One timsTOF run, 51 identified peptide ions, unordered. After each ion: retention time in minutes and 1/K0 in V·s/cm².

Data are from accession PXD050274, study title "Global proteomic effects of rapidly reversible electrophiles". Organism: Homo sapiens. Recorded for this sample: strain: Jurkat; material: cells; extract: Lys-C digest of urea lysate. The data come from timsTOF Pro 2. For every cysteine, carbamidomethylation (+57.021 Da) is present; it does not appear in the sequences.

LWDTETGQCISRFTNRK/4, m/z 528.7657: 29.3 min, 1/K0 0.802
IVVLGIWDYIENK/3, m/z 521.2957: 36.9 min, 1/K0 0.845
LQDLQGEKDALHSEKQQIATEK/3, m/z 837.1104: 22.0 min, 1/K0 0.977
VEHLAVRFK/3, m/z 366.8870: 21.5 min, 1/K0 0.710
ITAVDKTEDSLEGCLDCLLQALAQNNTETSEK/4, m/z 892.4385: 53.6 min, 1/K0 1.074
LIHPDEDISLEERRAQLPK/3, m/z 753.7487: 27.1 min, 1/K0 0.982
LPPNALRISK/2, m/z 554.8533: 23.6 min, 1/K0 0.912
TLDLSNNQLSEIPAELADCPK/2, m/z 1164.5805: 41.2 min, 1/K0 1.252
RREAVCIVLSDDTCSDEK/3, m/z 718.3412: 24.7 min, 1/K0 0.898
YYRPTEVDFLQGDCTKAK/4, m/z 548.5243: 28.7 min, 1/K0 0.871
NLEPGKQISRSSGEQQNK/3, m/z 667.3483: 15.5 min, 1/K0 0.861
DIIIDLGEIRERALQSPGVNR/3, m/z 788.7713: 36.7 min, 1/K0 1.006
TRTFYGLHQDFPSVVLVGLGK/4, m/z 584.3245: 40.0 min, 1/K0 0.883
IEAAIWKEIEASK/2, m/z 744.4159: 34.2 min, 1/K0 1.043
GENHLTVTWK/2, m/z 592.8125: 24.7 min, 1/K0 0.917
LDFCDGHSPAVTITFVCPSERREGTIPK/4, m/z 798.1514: 33.5 min, 1/K0 1.026
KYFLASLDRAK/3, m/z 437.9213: 25.7 min, 1/K0 0.776
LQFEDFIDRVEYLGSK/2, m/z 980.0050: 45.6 min, 1/K0 1.165
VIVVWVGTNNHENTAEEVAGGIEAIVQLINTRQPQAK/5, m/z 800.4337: 54.6 min, 1/K0 1.034
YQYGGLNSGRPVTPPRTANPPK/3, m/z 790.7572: 23.1 min, 1/K0 1.010
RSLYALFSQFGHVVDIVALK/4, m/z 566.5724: 48.7 min, 1/K0 0.844
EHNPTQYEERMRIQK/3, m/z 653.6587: 19.4 min, 1/K0 0.872
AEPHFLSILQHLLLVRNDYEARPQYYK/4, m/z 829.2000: 44.8 min, 1/K0 1.029
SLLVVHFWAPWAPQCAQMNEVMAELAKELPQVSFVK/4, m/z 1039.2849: 56.6 min, 1/K0 1.212
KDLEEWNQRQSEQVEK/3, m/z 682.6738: 20.1 min, 1/K0 0.871
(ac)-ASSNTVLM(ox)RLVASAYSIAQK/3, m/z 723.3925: 51.4 min, 1/K0 0.980
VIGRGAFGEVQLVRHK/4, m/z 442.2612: 25.0 min, 1/K0 0.720
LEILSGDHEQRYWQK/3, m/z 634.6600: 27.6 min, 1/K0 0.891
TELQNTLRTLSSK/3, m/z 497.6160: 29.1 min, 1/K0 0.788
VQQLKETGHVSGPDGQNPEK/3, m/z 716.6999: 17.3 min, 1/K0 0.894
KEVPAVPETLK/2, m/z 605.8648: 23.2 min, 1/K0 0.914
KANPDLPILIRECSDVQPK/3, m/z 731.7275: 30.6 min, 1/K0 1.005
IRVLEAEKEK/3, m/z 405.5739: 17.1 min, 1/K0 0.743
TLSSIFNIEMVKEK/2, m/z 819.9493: 37.9 min, 1/K0 1.138
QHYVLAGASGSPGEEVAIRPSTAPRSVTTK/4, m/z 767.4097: 25.9 min, 1/K0 0.985
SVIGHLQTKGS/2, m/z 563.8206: 19.2 min, 1/K0 0.901
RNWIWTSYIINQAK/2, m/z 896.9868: 38.8 min, 1/K0 1.126
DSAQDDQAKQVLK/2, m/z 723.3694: 18.6 min, 1/K0 0.997
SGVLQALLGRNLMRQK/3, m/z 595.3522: 36.4 min, 1/K0 0.855
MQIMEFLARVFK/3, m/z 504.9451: 51.2 min, 1/K0 0.810
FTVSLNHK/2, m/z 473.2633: 22.8 min, 1/K0 0.842
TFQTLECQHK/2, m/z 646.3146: 19.6 min, 1/K0 0.944
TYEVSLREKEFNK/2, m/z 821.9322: 22.9 min, 1/K0 1.074
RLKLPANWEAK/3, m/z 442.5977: 25.1 min, 1/K0 0.818
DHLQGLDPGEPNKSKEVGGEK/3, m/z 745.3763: 19.2 min, 1/K0 0.962
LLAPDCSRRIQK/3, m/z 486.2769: 18.3 min, 1/K0 0.764
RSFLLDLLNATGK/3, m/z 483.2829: 43.7 min, 1/K0 0.793
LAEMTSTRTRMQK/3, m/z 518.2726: 16.4 min, 1/K0 0.797
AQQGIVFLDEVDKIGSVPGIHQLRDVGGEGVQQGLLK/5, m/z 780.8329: 42.9 min, 1/K0 1.031
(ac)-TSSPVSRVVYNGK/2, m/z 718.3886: 26.7 min, 1/K0 1.019
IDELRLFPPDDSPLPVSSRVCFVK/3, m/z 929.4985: 40.6 min, 1/K0 0.998